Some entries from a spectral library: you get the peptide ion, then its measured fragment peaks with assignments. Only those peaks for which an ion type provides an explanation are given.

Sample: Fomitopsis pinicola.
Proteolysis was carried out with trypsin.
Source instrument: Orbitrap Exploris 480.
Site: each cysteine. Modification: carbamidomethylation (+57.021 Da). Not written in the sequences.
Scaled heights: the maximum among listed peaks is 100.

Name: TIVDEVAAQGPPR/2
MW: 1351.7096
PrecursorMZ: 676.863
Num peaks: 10
187.144 100 a2
215.139 51 b2
426.247 17 y4
443.215 24 int VDEV
625.347 27 y6
696.379 45 y7
795.443 36 y8
924.487 15 y9
1039.526 52 y10
1138.572 63 y11
Confidence in the match: almost certain, 99%

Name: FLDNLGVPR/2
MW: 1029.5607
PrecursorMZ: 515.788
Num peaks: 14
120.081 100 imm F
129.114 3 imm R
175.119 10 y1
233.165 50 a2
255.146 14 y2-NH3
261.158 8 b2
272.173 23 y2
343.163 7 int LDN
428.262 41 y4
541.345 9 y5
655.393 25 y6
753.398 6 y7-NH3
770.415 60 y7
883.498 10 y8
Confidence in the match: almost certain, 99%